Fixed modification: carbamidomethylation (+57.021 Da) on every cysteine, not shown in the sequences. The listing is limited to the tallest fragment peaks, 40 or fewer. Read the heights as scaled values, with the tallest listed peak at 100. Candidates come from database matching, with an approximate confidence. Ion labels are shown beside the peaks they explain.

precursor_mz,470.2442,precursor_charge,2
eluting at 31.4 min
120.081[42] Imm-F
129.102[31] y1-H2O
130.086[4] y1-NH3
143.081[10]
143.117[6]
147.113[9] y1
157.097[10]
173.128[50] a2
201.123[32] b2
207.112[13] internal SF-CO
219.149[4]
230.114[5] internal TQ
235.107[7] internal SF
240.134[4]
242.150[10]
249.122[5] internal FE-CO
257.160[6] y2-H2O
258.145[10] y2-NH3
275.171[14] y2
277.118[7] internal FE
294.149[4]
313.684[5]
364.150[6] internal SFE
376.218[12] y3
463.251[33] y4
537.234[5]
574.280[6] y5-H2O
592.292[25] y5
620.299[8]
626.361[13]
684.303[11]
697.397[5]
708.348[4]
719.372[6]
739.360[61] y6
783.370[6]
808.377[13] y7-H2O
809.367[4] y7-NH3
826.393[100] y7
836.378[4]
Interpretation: ISFESTQK
Reliability: 99%
Modifications: none
Elemental formula: C41H66N10O15
Error: +3.1 ppm
Backbone bonds with an ion: 7 of 7
Measured neutral mass: 938.474 Da

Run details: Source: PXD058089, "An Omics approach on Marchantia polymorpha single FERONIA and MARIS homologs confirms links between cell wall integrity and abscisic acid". Taxon: Marchantia polymorpha. The sample: run type: fraction series; material: thallus with rhizoids; pooled conditions: Tak-1, Tak-2, Mpfer-1, Mpmri-1; extract: strong cation exchange fractionation; fraction: SCX fraction 5. The peptides come from proteins digested with trypsin. The fragmentation method was HCD, and the measurements were made on Q Exactive Plus.